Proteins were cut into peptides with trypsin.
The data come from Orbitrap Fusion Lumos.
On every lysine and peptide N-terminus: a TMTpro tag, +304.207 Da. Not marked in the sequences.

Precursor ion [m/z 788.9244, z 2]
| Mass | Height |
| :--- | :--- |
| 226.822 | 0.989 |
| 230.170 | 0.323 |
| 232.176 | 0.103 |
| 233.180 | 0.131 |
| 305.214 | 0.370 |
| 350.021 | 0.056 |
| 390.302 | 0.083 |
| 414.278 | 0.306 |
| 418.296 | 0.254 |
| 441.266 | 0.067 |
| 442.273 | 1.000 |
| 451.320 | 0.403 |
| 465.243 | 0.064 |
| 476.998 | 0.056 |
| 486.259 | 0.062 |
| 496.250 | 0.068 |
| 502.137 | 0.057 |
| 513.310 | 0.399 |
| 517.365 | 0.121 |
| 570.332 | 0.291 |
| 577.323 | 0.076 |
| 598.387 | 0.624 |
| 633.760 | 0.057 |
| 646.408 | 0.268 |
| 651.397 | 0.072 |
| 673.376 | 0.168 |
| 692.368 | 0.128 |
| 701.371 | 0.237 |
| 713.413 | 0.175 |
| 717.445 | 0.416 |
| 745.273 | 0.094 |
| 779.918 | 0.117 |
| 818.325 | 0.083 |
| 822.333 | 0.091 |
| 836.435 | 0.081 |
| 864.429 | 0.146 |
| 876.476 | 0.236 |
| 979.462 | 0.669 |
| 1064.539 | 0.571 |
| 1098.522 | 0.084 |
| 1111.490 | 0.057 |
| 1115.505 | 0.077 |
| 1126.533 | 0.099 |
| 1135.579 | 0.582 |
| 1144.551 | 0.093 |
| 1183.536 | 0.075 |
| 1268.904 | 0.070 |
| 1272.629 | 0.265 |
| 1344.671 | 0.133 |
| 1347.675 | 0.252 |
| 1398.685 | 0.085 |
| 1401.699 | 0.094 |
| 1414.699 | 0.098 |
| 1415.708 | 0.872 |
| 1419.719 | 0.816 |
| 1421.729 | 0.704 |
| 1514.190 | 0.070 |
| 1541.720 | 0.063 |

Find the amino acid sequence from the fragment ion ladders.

Taking the precursor at m/z 788.9244 with its charge of 2+, we get a neutral mass of 1575.834 Da.

The y series goes from the C-terminus, and its starting value is water plus a proton (19.018):
y1 451.320: +432.302 = K(+304.21)
y2 598.387: +147.067 = F
y3 713.413: +115.026 = D
y4 876.476: +163.063 = Y
y6 1064.539: +188.063 = perhaps G + M, or S + T (order unknown)
y7 1135.579: +71.040 = A
From the final y ion to the full peptide (MH+): 441.26 = H with the terminal +304.21

The b-ion series, read from the N-terminus, with a start of 1.007 (one proton):
b1 442.273: +441.266 = H with the terminal +304.21
b2 513.310: +71.037 = A
b3 570.332: +57.022 = G
b4 701.371: +131.039 = M
b5 864.429: +163.058 = Y
b6 979.462: +115.033 = D
b7 1126.533: +147.071 = F
What remains between the final b ion and the whole peptide (MH+, less water)? 432.30 = K(+304.21)

matched_peptide = HAGMYDFK; calculated_mass = 1575.836 Da.

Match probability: 0.99
What each peak is: 442.273: b(1); 979.462: b(6); 598.387: y(2); 1135.579: y(7); 1064.539: y(6); 451.320: y(1); 513.310: b(2); 305.214: intact tag; 414.278: a(1); 570.332: b(3); 701.371: b(4); 876.476: y(4); 713.413: y(3); 673.376: a(4); 864.429: b(5); 779.918: prec-H2O(2+); 1126.533: b(7); 836.435: a(5)